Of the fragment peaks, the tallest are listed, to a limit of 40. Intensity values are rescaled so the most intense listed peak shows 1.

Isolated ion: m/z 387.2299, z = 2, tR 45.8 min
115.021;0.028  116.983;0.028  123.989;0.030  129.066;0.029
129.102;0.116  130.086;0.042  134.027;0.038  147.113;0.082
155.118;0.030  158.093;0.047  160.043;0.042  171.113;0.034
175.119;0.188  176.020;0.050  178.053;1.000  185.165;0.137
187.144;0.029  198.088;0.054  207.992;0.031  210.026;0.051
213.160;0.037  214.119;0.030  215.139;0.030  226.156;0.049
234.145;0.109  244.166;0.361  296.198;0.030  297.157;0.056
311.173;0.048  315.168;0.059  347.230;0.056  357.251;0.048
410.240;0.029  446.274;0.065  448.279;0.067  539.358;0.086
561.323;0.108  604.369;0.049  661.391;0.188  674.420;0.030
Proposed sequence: LVDLGTR
Chance of being right: 0.85
Elemental formula: C33H60N10O11 | Precursor error: +1.2 ppm | Backbone bonds with an ion: 3 of 6 | Protein's organism: Mycobacterium tuberculosis
Peak identities: {"175.119": "y1", "446.274": "y4", "213.160": "b2", "158.093": "y1-NH3", "185.165": "a2"}
Further peaks fit a co-eluting peptide: LGGVTLSK, charge 2, m/z 387.74; its peaks: y1 147.113, b2 171.113, y2 234.145, y3 347.230, y4 448.279, y6 604.369, y7 661.391

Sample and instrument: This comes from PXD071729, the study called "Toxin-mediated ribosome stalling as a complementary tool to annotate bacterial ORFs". Taxon: Mycobacterium tuberculosis H37Rv. The protease here was trypsin. Data were collected on Orbitrap Eclipse.